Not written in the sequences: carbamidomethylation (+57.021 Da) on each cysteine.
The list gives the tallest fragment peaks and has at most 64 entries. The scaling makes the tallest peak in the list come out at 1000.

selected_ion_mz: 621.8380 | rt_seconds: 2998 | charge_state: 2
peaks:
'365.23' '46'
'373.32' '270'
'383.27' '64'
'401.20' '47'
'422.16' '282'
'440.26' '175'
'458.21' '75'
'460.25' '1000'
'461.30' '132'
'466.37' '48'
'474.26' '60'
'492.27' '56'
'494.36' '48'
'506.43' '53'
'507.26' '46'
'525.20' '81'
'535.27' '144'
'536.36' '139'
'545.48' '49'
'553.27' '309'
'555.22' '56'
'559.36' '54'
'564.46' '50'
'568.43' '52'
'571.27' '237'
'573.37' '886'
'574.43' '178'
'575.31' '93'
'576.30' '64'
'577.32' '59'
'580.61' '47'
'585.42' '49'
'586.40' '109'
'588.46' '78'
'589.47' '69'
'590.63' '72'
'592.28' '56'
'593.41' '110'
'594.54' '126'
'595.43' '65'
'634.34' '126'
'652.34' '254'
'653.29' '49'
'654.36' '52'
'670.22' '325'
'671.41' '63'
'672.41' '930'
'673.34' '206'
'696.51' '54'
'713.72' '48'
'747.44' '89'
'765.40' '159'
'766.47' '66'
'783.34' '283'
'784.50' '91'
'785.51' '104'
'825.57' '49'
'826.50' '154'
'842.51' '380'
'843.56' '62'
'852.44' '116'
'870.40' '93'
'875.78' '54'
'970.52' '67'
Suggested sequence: (ac)-ETQGLVLSPTR
Probability correct: 80%
Measured neutral mass: 1241.661 Da
Peak labels: [(460.25, "y4"), (573.37, "y5"), (672.41, "y6"), (785.51, "y7"), (842.51, "y8"), (970.52, "y9"), (401.20, "b3"), (458.21, "b4"), (571.27, "b5"), (670.22, "b6"), (783.34, "b7"), (870.40, "b8"), (654.36, "y6-H2O"), (825.57, "y8-NH3"), (440.26, "b4-H2O"), (553.27, "b5-H2O"), (652.34, "b6-H2O"), (765.40, "b7-H2O"), (852.44, "b8-H2O"), (373.32, "y3 or a3"), (461.30, "y4 13C"), (574.43, "y5 13C"), (671.41, "b6 13C"), (673.34, "y6 13C"), (784.50, "b7 13C"), (843.56, "y8 13C")]

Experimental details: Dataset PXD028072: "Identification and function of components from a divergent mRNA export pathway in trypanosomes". Organism: Trypanosoma cruzi Dm28c. Experimental condition: strain: Dm28c; treatment: pull-down bait TcSub2. Enzymatic digestion was performed using trypsin. Recorded on LTQ Orbitrap XL ETD. The fragment scans are low resolution (about ±0.5 m/z).